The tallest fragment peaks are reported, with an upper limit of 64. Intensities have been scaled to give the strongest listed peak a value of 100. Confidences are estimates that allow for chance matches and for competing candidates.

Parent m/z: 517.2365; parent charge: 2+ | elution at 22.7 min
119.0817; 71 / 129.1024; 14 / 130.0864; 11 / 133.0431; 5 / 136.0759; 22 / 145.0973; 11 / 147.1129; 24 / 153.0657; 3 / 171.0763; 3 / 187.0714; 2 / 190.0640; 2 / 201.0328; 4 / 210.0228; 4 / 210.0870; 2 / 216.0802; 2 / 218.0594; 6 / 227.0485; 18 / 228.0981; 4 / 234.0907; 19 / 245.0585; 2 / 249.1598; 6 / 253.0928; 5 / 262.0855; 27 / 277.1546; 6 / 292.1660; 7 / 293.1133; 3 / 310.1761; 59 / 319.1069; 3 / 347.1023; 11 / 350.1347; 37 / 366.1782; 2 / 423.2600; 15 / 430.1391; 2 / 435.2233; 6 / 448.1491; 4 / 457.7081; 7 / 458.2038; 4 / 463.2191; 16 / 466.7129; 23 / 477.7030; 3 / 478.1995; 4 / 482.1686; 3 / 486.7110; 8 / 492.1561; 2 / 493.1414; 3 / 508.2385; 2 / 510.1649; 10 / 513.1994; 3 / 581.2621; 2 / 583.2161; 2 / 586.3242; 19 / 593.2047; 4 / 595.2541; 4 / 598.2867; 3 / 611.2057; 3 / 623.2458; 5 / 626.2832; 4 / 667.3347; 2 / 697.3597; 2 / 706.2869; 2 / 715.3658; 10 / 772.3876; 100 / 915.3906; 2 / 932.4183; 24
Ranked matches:
1) TC[Carbamidomethyl]GEYIYK, probability 0.99
Formula: C46H68N10O15S
Calculated mass: 1032.4586 Da
Error: -0.2 ppm
Cleavages seen: 7 of 7
Precursor neutral mass: 1032.458 Da
Residues the ladder does not order: none
Annotation: 129.10 (y1-H2O), 130.09 (y1-NH3), 133.04 (immonium C(cam)), 136.08 (immonium Y), 147.11 (y1), 187.07 (int GE), 190.06 (int C[Carbamidomethyl]G-CO), 218.06 (int C[Carbamidomethyl]G), 234.09 (a2), 249.16 (int YI-CO), 262.09 (b2), 277.15 (int YI), 292.17 (y2-H2O), 293.11 (int EY), 310.18 (y2), 319.11 (b3), 347.10 (int C[Carbamidomethyl]GE), 350.13 (int GEY), 423.26 (y3), 430.14 (b4-H2O), 448.15 (b4), 457.71 (y7-H2O++), 458.20 (y7-NH3++), 463.22 (int GEYI), 466.71 (y7++), 510.16 (int C[Carbamidomethyl]GEY), 586.32 (y4), 593.20 (b5-H2O), 697.36 (y5-H2O), 706.29 (b6-H2O), 715.37 (y5), 772.39 (y6), 915.39 (y7-NH3), 932.42 (y7)

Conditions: Fragmentation method: HCD. The sample consists of synthetic peptides.